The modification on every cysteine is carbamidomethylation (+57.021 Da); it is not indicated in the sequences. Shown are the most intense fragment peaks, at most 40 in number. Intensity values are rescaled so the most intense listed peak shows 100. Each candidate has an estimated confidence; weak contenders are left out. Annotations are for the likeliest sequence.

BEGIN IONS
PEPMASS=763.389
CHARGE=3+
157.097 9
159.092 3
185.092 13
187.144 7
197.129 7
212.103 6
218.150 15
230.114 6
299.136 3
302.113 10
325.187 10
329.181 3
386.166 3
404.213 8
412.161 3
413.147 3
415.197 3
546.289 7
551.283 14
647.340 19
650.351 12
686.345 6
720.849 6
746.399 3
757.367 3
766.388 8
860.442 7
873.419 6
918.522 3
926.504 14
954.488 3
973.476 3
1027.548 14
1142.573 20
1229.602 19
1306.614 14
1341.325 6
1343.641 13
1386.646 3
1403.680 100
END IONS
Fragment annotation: 218.150 = y2, 546.289 = y5, 647.340 = y6, 746.399 = y7, 860.442 = y8, 1306.614 = y12, 1403.680 = y13, 766.388 = y14²⁺, 973.476 = y17²⁺, 650.351 = b11²⁺, 329.181 = y3-NH3, 1386.646 = y13-NH3, 197.129 = b2-H2O, 325.187 = b3-H2O, 187.144 = a2, 212.103 = int. TQ-H2O, 230.114 = int. TQ, 302.113 = int. WD, 415.197 = int. WDI, 159.092 = imm W
Top candidate: LTQWDIKPPGYENVTAEQAK
Confidence: secure, 99%
Mods: none; Formula: C103H158N26O33; Theoretical neutral mass: 2287.1485 Da; Observed mass: 2287.145 Da; Residues the ladder does not order: L1-Q3, W4-I6, P9-Y11, A16-Q18, A19-K20

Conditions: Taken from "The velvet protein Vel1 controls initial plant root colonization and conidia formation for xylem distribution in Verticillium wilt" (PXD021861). The sample originates from Verticillium dahliae JR2. Cleavage enzyme: trypsin. The instrument in this experiment was Q Exactive HF. Note that fragments of known charge are reported as if singly charged.